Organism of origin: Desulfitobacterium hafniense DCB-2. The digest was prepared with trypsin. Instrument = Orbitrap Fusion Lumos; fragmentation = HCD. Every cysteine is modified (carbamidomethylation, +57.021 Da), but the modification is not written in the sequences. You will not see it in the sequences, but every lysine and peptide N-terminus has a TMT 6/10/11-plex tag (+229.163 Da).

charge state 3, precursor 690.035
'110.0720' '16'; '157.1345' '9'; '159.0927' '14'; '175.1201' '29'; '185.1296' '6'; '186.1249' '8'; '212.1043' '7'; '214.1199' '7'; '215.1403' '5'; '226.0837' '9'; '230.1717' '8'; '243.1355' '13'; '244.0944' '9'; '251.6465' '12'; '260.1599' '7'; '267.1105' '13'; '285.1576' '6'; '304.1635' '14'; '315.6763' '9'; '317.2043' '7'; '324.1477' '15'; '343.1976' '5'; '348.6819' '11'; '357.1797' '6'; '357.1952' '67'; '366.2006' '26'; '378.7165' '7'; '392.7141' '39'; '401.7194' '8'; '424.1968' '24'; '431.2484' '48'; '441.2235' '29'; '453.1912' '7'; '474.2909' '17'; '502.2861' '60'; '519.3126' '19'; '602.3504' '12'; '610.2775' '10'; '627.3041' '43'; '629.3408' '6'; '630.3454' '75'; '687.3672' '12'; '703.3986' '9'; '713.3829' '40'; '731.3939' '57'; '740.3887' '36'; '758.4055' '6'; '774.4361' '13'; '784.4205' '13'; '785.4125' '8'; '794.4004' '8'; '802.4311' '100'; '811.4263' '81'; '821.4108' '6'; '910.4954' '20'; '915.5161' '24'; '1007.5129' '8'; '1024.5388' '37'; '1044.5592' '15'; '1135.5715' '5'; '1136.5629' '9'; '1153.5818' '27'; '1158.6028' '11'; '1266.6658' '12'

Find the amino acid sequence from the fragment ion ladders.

Converting the precursor at m/z 690.035 (3+) to neutral mass gives 2067.083 Da.

The y-ion series, read from the C-terminus, with a start of 19.018 (water plus a proton):
y1 175.1201: +156.1023 = R
y2 304.1635: +129.0434 = E
y3 441.2235: +137.0600 = H
y4 627.3041: +186.0806 = W
y5 740.3887: +113.0846 = L/I
y6 811.4263: +71.0376 = A
y7 910.4954: +99.0691 = V
y8 1024.5388: +114.0434 = N
y9 1153.5818: +129.0430 = E
y10 1266.6658: +113.0840 = L/I
Last y ion to whole peptide (MH+): 801.42 = residues not identified by this step

b ladder, read from the N-terminal end, beginning with a proton (1.007):
b1 317.2043: +316.1970 = S with the terminal +229.16
b2 431.2484: +114.0441 = N
b3 502.2861: +71.0377 = A
b4 630.3454: +128.0593 = Q
b5 731.3939: +101.0485 = T
b6 802.4311: +71.0372 = A
b7 915.5161: +113.0850 = L/I
b8 1044.5592: +129.0431 = E
b9 1158.6028: +114.0436 = N

Assigned peptide SNAQTALENVALWHER, theoretical mass 2067.070 Da. Note that the steps do not separate L from I.

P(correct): 99%
Interpreted peaks: y1 175.1201, y2 304.1635, y3 441.2235, y4 627.3041, y5 740.3887, y6 811.4263, y7 910.4954, y8 1024.5388, y9 1153.5818, y10 1266.6658, b1 317.2043, b2 431.2484, b3 502.2861, b4 630.3454, b5 731.3939, b6 802.4311, b7 915.5161, b8 1044.5592, b9 1158.6028, y3-NH3 424.1968, y4-NH3 610.2775, y6-NH3 794.4004, y8-NH3 1007.5129, y9-H2O 1135.5715, y9-NH3 1136.5629, b5-H2O 713.3829, b6-H2O 784.4205, a3 474.2909, a4 602.3504, a5 703.3986, a6 774.4361, int AL-CO 157.1345, int AL 185.1296, int NV-CO 186.1249, int NV 214.1199, int LE-CO 215.1403, int EN-H2O 226.0837, int LE 243.1355, int EN 244.0944, int HE 267.1105, int NVA 285.1576, int WH 324.1477, int LEN 357.1797, int WHE 453.1912, imm H 110.0720, imm W 159.0927, whole tag 230.1717